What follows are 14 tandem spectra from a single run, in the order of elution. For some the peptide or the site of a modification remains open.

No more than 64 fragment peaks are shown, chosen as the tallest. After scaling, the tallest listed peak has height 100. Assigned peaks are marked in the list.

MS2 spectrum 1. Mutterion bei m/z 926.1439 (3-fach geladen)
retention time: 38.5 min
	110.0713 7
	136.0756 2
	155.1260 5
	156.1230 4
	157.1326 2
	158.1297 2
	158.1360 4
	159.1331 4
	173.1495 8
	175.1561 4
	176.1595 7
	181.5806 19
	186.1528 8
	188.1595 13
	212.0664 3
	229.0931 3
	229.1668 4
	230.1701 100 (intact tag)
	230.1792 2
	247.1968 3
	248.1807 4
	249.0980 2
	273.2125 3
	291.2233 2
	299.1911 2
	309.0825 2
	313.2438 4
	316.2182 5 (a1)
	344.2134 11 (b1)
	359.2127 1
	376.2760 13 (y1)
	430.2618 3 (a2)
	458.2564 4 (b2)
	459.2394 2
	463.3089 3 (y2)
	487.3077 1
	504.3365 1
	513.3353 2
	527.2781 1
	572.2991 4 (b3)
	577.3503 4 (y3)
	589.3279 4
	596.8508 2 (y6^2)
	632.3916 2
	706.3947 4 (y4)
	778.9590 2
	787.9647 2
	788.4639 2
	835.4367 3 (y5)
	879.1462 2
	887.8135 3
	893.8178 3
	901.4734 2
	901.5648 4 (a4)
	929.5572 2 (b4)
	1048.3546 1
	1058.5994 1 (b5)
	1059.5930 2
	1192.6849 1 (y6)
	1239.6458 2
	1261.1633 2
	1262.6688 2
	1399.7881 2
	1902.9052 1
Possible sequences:
#1 [+229.1629]-NNNK[+229.1629]EET[+79.9663]SEK[+229.1629]EENSK[+229.1629] 0.50
#2 [+229.1629]-NNNK[+229.1629]EETS[+79.9663]EK[+229.1629]EENSK[+229.1629] 0.45
The site of the modification is ambiguous.

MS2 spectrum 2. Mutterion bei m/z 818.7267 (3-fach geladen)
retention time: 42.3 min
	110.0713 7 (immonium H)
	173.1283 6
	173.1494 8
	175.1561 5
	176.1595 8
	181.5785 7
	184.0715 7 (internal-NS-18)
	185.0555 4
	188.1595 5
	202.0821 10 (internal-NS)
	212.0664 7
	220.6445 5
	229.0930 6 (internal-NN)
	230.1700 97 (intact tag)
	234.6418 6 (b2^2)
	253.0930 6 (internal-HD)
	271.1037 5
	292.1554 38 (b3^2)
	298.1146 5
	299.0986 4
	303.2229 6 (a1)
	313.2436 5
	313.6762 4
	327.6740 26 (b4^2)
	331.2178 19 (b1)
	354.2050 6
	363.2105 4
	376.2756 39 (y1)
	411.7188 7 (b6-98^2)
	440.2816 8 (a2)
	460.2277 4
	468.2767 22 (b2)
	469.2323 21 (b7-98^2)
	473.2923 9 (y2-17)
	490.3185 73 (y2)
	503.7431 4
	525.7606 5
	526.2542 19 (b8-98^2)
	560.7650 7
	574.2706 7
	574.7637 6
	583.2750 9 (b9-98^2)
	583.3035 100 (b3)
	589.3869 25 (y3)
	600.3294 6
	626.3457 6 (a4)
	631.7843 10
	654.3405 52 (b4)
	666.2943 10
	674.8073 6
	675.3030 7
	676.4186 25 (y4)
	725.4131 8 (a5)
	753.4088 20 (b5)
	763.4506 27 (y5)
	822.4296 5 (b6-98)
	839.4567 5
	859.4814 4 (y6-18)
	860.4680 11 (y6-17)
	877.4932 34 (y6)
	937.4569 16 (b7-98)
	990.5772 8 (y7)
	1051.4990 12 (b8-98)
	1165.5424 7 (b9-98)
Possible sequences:
#1 [+229.1629]-THDAVS[+79.9663]DNNNSINSSVNK[+229.1629] 0.99
Monoisotopic mass: 2453.1590 Da
Error: -0.3 ppm
Order taken from the database: S6-S11

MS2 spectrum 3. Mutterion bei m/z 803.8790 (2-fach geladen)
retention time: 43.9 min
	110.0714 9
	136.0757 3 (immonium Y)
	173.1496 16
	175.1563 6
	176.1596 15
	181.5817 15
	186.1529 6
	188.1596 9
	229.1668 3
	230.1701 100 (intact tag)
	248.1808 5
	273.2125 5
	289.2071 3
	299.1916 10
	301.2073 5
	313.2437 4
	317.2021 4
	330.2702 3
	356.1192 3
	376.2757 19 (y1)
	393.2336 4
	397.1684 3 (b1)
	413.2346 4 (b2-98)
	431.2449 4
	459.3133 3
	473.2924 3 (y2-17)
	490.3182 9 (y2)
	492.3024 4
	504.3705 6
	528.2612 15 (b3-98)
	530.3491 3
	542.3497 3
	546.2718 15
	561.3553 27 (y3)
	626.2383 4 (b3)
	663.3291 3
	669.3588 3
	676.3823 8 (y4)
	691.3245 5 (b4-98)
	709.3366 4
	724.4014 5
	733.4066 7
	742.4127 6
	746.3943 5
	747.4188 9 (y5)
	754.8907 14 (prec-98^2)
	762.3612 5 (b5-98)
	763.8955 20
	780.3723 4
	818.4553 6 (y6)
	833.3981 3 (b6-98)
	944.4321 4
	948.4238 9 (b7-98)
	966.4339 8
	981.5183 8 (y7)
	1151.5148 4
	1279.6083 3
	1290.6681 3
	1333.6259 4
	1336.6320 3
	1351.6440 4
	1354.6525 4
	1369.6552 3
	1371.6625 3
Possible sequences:
#1 [+229.1629]-S[+79.9663]NDYAADANK[+229.1629] 0.99
Monoisotopic mass: 1605.7442 Da
Error: -0.4 ppm
Order taken from the database: N2-D3

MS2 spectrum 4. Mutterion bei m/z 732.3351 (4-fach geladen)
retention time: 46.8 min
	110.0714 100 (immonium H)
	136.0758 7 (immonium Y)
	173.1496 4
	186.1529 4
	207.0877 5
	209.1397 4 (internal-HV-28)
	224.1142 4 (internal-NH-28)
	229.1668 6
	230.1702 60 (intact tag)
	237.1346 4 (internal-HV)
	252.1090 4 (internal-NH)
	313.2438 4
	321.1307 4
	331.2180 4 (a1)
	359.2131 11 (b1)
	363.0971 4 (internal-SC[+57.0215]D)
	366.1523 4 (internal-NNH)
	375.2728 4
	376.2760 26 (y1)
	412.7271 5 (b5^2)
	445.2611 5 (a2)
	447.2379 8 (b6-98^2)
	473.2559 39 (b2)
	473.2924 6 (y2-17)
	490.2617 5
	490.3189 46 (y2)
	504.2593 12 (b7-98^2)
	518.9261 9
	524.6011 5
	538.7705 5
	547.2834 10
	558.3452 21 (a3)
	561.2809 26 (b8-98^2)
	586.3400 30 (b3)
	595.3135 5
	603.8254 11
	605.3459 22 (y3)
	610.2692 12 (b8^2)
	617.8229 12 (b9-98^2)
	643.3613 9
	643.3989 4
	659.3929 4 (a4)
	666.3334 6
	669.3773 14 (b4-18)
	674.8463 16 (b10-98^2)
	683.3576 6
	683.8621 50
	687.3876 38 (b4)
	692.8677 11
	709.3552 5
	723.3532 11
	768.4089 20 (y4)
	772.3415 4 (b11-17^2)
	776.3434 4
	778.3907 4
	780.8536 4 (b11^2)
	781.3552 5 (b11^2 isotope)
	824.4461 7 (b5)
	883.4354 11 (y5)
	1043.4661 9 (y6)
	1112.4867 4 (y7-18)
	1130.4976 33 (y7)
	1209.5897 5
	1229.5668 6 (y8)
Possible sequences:
#1 [+229.1629]-ENITHS[+79.9663]NNINNHVSC[+57.0215]DYDNK[+229.1629] 0.99
Monoisotopic mass: 2925.3118 Da
Error: -0.2 ppm
Order taken from the database: S6-N8, I9-N11

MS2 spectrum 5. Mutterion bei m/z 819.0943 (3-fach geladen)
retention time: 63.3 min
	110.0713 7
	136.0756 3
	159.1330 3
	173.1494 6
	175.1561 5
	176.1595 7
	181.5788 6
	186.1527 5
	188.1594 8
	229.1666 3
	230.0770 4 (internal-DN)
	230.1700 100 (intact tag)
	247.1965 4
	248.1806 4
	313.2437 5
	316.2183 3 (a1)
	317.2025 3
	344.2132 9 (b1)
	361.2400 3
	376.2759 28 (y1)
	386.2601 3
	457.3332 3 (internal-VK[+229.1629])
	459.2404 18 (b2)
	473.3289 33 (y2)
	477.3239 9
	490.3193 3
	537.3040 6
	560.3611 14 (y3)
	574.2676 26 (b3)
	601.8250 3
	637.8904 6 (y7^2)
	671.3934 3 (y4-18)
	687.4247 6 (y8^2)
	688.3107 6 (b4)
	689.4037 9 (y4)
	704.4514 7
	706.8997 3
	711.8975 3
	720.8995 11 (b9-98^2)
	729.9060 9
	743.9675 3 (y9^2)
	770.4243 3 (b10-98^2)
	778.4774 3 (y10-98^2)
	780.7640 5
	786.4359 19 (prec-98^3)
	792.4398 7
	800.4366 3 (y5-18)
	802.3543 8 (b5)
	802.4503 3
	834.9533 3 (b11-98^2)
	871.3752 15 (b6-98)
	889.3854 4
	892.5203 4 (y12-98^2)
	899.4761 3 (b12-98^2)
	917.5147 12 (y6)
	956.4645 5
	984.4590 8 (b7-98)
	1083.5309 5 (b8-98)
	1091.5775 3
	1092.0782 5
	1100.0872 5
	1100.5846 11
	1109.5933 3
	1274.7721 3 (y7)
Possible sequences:
#1 [+229.1629]-NDDNNS[+79.9663]IVK[+229.1629]VEESPK[+229.1629] 0.99
Monoisotopic mass: 2454.2612 Da
Error: -0.0 ppm
Order taken from the database: V10-E11

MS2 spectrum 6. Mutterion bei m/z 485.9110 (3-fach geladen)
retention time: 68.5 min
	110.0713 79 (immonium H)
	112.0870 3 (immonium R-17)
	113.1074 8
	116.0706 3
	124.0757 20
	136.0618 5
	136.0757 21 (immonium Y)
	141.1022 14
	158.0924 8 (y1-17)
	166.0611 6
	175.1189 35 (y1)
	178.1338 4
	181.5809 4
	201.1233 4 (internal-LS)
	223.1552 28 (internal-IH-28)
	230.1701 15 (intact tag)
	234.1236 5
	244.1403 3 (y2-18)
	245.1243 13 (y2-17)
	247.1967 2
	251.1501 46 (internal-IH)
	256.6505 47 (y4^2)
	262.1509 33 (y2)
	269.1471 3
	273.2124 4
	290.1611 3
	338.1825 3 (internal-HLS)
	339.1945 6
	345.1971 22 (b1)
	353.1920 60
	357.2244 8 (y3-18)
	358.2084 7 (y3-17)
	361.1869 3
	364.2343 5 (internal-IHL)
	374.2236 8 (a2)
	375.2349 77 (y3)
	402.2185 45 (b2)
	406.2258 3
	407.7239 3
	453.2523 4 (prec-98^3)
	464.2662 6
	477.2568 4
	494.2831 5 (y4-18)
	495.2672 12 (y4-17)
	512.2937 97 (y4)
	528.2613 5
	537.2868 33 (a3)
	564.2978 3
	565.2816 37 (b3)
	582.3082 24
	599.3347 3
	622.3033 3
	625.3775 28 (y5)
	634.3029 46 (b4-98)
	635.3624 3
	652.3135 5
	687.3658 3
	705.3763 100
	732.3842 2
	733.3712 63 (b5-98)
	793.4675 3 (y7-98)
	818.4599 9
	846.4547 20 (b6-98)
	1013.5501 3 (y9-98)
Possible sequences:
#1 [+229.1629]-DGYS[+79.9663]VIHLSR 0.99
Monoisotopic mass: 1454.7122 Da
Error: -0.7 ppm
Order taken from the database: S4-V5

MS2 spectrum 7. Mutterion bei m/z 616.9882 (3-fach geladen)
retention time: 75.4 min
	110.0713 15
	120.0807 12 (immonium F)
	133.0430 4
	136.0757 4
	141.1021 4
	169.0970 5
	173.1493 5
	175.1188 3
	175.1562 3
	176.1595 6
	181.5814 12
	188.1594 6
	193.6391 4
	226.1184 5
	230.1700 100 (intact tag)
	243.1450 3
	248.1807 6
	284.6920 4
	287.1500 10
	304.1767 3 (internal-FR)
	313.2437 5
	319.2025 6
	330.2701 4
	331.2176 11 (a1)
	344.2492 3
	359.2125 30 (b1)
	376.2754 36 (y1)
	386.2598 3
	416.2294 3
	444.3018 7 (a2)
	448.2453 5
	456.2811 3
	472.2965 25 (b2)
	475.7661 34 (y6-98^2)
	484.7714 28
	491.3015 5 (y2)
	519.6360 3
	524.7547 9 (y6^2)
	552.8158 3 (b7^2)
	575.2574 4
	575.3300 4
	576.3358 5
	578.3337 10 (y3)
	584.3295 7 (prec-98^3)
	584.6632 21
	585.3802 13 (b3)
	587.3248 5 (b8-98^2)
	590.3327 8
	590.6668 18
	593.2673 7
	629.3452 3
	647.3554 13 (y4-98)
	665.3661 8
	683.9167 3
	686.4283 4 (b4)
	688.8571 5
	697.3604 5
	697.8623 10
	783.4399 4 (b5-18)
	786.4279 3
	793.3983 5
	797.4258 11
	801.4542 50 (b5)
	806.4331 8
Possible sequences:
#1 [+229.1629]-EIITDFRS[+79.9663]SDK[+229.1629] 0.95
Monoisotopic mass: 1847.9436 Da
Error: -0.4 ppm
Order taken from the database: F6-R7

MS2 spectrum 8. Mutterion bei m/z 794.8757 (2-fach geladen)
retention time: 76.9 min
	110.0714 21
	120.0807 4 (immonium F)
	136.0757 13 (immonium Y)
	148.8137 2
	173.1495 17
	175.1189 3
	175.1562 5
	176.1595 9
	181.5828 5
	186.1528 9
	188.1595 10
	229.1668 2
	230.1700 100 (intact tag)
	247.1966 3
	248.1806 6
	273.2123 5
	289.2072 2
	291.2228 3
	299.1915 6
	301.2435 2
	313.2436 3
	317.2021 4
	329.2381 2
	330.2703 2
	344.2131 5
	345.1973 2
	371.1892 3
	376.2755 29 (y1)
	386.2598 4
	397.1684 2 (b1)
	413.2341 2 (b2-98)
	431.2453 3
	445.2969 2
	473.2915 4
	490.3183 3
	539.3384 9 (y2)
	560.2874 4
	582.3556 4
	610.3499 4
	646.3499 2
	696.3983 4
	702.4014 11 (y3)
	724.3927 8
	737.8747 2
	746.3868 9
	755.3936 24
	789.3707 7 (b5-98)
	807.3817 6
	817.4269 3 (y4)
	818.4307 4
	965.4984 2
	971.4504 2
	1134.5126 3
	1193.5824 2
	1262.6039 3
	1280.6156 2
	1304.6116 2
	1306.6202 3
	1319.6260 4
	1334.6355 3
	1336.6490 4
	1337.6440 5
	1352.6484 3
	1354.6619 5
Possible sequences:
#1 [+229.1629]-S[+79.9663]NNFDYYK[+229.1629] 0.95
#2 [+229.1629]-SNNFDY[+79.9663]YK[+229.1629] 0.05
The site of the modification is ambiguous.
Monoisotopic mass: 1587.7376 Da
Error: -0.5 ppm
Order taken from the database: N2-F4

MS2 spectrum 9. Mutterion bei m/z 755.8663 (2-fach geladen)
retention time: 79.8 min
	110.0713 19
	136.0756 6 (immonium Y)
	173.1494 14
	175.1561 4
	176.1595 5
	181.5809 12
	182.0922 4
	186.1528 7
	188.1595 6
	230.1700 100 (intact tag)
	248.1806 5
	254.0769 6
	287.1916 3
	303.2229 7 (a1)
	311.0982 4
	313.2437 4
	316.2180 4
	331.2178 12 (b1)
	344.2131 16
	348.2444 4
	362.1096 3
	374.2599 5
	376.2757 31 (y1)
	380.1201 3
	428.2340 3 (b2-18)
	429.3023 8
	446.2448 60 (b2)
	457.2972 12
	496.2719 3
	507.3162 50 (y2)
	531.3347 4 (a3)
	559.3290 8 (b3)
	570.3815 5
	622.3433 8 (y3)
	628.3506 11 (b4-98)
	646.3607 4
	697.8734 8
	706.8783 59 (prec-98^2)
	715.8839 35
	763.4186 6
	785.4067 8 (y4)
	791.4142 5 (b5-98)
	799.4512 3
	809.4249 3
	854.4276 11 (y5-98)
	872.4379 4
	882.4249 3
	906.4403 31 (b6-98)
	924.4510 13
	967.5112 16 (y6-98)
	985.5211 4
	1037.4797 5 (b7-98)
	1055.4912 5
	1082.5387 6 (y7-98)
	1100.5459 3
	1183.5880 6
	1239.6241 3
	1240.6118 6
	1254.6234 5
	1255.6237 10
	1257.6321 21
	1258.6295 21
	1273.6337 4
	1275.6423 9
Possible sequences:
#1 [+229.1629]-TDLS[+79.9663]YDMK[+229.1629] 0.99
Monoisotopic mass: 1509.7192 Da
Error: -0.8 ppm
Order taken from the database: none

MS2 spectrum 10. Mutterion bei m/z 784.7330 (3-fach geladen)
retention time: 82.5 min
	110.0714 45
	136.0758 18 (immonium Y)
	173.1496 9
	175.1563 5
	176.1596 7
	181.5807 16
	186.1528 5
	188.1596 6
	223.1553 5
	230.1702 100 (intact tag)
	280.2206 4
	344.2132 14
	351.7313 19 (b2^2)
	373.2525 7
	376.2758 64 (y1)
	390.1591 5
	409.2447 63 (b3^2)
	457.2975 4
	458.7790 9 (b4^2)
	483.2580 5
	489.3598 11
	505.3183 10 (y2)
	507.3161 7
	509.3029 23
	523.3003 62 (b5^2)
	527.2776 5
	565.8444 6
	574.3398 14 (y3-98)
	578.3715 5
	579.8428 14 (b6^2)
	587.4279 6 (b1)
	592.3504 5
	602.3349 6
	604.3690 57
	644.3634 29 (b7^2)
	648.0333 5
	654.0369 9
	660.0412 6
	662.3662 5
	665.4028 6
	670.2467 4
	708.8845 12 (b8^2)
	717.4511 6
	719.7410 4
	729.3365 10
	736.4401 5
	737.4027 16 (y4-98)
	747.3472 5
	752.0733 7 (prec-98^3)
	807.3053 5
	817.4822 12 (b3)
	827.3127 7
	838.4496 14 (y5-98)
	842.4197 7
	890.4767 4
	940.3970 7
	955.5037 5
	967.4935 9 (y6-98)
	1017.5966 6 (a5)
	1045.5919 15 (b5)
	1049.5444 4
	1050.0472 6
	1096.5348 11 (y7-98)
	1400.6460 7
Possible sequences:
#1 [+229.1629]-K[+229.1629]DDVEIEETYS[+79.9663]EK[+229.1629] 0.85
#2 [+229.1629]-K[+229.1629]DDVEIEET[+79.9663]YSEK[+229.1629] 0.10
The site of the modification is ambiguous.
Monoisotopic mass: 2351.1754 Da
Error: +0.8 ppm
Order taken from the database: T9-S11

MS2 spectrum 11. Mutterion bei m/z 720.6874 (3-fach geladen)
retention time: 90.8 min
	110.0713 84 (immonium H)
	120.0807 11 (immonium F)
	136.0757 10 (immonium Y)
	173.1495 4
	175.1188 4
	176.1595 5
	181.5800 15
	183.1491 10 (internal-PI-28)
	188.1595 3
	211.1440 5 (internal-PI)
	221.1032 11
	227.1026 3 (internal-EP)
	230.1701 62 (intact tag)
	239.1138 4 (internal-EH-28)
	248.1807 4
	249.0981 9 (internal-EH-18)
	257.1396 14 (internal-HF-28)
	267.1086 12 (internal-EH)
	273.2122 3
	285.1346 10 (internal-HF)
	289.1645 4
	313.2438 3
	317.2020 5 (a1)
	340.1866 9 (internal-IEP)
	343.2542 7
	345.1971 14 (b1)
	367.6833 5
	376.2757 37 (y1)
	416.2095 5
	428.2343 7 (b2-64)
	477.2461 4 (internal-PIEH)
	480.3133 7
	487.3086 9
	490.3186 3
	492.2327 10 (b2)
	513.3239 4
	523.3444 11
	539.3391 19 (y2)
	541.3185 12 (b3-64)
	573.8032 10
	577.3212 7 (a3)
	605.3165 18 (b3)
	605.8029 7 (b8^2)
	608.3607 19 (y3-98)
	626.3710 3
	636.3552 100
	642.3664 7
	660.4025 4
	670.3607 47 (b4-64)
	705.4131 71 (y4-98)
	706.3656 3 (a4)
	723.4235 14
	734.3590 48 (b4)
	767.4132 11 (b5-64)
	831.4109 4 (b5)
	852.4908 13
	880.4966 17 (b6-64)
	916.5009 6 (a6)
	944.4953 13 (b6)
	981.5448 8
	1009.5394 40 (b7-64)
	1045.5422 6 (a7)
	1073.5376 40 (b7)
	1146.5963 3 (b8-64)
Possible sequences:
#1 [+229.1629]-DM[+15.9949]IEPIEHFPS[+79.9663]YK[+229.1629] 0.99
Monoisotopic mass: 2159.0416 Da
Error: -0.6 ppm
Order taken from the database: F9-S11

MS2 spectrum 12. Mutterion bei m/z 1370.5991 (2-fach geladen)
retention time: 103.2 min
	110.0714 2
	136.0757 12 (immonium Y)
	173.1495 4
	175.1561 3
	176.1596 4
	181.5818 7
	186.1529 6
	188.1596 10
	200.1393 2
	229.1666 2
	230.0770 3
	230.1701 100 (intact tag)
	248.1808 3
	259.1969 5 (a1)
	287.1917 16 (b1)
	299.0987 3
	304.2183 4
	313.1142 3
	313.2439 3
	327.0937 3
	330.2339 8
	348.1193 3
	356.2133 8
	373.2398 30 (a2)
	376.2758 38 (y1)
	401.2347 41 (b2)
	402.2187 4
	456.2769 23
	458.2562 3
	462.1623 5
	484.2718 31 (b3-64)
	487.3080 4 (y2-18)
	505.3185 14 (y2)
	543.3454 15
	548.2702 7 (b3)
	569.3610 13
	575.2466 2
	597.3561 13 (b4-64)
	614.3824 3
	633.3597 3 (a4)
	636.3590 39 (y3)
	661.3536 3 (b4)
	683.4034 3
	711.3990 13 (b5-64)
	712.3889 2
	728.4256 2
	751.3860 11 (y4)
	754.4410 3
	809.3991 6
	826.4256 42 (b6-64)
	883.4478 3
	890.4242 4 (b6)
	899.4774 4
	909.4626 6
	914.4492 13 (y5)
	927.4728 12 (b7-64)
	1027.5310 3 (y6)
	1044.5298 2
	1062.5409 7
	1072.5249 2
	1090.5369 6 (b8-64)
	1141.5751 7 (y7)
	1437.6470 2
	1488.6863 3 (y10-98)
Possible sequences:
#1 [+229.1629]-GNM[+15.9949]INDTYYS[+79.9663]DNIYDMEK[+229.1629] 0.50
#2 [+229.1629]-GNM[+15.9949]INDT[+79.9663]YYSDNIYDMEK[+229.1629] 0.30
#3 [+229.1629]-GNM[+15.9949]INDTY[+79.9663]YSDNIYDMEK[+229.1629] 0.15
The site of the modification is ambiguous.

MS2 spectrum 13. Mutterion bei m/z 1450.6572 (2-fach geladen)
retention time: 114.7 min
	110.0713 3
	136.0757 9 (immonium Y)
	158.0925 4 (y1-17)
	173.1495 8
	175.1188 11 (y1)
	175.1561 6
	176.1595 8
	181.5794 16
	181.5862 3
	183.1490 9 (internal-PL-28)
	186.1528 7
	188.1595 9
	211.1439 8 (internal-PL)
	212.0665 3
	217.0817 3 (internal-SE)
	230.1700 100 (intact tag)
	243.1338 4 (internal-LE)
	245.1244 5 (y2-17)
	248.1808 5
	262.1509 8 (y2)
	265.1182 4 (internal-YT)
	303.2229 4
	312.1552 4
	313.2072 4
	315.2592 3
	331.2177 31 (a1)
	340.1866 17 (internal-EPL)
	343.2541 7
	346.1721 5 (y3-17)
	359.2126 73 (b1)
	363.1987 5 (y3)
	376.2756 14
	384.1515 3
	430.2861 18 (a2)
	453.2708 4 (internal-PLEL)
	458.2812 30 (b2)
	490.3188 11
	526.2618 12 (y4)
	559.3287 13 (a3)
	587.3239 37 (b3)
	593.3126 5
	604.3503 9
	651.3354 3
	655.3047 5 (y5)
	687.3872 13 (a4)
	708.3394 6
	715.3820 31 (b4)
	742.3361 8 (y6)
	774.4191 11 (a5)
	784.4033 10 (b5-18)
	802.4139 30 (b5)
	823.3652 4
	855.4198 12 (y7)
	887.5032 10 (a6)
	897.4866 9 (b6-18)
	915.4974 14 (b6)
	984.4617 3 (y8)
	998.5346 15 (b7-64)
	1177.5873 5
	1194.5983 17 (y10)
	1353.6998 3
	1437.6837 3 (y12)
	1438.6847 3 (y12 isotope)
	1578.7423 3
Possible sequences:
#1 [+229.1629]-EVEQSLM[+15.9949]YAS[+79.9663]NEPLELSEYTSR 0.60
#2 [+229.1629]-EVEQSLM[+15.9949]Y[+79.9663]ASNEPLELSEYTSR 0.40
The site of the modification is ambiguous.

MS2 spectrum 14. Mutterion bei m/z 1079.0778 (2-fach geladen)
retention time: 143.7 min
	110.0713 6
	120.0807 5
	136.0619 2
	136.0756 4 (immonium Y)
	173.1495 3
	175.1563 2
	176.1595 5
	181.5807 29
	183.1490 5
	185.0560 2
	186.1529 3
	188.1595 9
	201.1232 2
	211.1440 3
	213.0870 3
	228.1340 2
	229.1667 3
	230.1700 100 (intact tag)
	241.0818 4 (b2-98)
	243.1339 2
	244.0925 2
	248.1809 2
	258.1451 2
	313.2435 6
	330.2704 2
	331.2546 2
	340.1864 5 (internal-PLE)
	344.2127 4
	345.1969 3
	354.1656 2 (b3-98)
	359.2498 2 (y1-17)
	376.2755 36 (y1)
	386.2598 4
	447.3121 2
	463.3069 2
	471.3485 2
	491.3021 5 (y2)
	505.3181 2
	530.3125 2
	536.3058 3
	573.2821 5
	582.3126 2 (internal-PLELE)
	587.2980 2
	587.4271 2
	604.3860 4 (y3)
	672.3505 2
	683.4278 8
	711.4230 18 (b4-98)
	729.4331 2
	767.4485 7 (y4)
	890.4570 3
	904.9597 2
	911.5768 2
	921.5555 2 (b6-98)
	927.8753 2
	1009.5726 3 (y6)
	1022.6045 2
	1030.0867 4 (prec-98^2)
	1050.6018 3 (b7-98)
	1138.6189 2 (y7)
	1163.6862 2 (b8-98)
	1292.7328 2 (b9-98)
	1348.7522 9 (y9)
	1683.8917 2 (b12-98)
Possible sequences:
#1 [+42.0106]-S[+79.9663]ELK[+229.1629]PLELEYLDK[+229.1629] 0.99
Monoisotopic mass: 2156.1423 Da
Error: -0.6 ppm
Order taken from the database: S1-K4, P5-L6, L8-E9

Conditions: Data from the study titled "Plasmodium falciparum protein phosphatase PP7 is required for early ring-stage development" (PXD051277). Taxon: Plasmodium falciparum 3D7. The sample: strain: 3D7 DiCre PP7-HA:loxP; material: schizonts (saponin-lysed parasite pellet); medium: RPMI 1640 with Albumax II in human erythrocytes; extract: SMOAC phosphopeptide enrichment, basic reversed-phase fractionation; tmt channels: vehicle (DMSO) vs rapamycin-induced PP7 disruption, 5 each; fraction: fraction 4. Enzymatic digestion was performed using trypsin. Spectra were recorded on Orbitrap Eclipse using HCD fragmentation.